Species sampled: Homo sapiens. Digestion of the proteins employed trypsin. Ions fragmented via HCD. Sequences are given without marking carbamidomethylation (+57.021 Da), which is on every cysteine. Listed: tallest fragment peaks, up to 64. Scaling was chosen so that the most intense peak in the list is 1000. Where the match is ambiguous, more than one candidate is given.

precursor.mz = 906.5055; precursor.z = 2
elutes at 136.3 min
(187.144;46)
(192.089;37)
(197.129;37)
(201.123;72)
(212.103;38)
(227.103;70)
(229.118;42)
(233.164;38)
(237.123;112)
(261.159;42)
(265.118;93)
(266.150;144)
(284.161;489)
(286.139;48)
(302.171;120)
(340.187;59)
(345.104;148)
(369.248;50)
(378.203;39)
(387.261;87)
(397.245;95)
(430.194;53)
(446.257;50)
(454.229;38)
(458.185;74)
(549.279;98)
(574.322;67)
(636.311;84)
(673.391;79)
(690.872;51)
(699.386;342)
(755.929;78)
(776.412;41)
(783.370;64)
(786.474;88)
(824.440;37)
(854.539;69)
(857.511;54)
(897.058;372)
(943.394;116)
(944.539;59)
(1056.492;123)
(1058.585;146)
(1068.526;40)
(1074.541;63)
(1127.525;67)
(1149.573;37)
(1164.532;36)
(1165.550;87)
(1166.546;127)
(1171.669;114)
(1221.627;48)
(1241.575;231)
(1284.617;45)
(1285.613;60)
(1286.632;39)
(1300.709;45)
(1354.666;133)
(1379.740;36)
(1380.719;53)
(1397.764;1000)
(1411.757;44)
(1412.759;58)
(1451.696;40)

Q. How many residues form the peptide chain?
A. 17 residues in total.

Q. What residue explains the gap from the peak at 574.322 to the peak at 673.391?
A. The gap amounts to 99.069; the matching residue is valine (V) at residue mass 99.068.

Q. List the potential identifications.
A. ISTLPQ[Deamidated]LNSALVQDLAK (confidence 99%)

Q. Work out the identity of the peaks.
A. y4 (446.26), y5 (574.32), y6 (673.39), y7 (786.47), y8 (857.51), y9 (944.54), y10 (1058.59), y11 (1171.67), y12 (1300.71), y13 (1397.76), y13^2 (699.39), y14^2 (755.93), b2 (201.12), b3 (302.17), y13-NH3^2 (690.87), b3-H2O (284.16), b4-H2O (397.25), int PQ[Deamidated] (227.10), int DL (229.12), int LPQ[Deamidated] (340.19), int PQ[Deamidated]LN (454.23)

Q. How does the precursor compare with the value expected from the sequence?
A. -4.2 ppm, based on a calculated m/z of 906.5093.

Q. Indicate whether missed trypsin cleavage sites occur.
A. No missed cleavages.

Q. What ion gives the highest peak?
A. That's y13 at m/z 1397.764, in other words the last 13 residues (PQLNSALVQDLAK), charge 1+.